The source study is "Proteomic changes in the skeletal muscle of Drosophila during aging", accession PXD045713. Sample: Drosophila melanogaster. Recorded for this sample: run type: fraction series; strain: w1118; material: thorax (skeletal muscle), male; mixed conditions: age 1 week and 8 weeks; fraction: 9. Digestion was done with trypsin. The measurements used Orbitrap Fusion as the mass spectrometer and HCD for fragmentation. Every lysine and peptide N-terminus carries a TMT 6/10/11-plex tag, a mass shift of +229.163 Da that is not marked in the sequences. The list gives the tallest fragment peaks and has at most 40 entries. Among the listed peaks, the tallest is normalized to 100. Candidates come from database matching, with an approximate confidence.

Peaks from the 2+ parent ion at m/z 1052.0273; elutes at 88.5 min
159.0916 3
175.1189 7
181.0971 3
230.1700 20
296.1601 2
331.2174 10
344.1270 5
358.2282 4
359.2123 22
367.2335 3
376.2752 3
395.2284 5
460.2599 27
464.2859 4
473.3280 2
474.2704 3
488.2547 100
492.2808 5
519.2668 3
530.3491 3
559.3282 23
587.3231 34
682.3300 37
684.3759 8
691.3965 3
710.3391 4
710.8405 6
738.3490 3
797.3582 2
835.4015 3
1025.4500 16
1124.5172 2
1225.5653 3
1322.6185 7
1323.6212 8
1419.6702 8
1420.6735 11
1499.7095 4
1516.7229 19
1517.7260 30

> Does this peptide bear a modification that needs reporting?
No.

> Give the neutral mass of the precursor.
2102.040 Da. Working: subtract the proton mass 1.00728 from the m/z, then multiply by 2.

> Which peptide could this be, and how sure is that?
{"EEVPPPTVPMDYSWAR": "99%"}

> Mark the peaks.
Imm-W (159.09) | y1 (175.12) | whole tag (230.17) | internal PPT (296.16) | a1 (331.22) | internal PMD (344.13) | b1 (359.21) | internal PPTV (395.23) | a2 (460.26) | b2 (488.25) | internal PPPTV (492.28) | y4 (519.27) | a3 (559.33) | b3 (587.32) | y5 (682.33) | b4 (684.38) | y12^2+ (710.34) | y12^2+ isotope (710.84) | y6 (797.36) | y8 (1025.45) | y9 (1124.52) | y10 (1225.57) | y11 (1322.62) | y11 isotope (1323.62) | y12 (1419.67) | y12 isotope (1420.67) | y13-NH3 (1499.71) | y13 (1516.72) | y13 isotope (1517.73)

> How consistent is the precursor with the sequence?
theoretical_mz=1052.0246; error=+2.6 ppm.